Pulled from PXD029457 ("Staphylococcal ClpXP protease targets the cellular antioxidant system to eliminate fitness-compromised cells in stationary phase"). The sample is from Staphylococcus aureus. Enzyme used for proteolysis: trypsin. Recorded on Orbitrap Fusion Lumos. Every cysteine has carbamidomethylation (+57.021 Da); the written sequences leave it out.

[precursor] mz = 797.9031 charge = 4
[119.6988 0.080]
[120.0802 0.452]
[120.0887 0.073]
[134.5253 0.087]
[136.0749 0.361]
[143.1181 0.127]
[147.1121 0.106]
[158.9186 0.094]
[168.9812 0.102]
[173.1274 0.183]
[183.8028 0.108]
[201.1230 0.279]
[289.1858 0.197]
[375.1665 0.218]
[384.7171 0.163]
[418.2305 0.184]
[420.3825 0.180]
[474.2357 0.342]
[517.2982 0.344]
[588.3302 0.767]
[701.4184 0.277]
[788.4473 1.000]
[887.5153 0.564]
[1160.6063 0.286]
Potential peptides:
1) GAYTVYGSEETPEFLLLASGSEVSLAVEAAK (90%)
Modifications: none | Monoisotopic mass: 3187.5813 Da | Precursor error: +0.6 ppm | Explained intensity: 82% | Bond coverage: 9 of 30 | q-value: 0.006 | Source protein: Transketolase (tkt, P66962) | Location: 539-569 | Measured neutral mass: 3187.583 Da
Explained peaks:
ion	m/z
Imm-F	120.0802
Imm-Y	136.0749
y(1)	147.1121
y(2)-NH3	201.1230
y(3)	289.1858
b(4)-H2O	375.1665
y(4)	418.2305
b(5)-H2O	474.2357
y(5)	517.2982
y(6)	588.3302
y(7)	701.4184
y(8)	788.4473
y(9)	887.5153
y(12)	1160.6063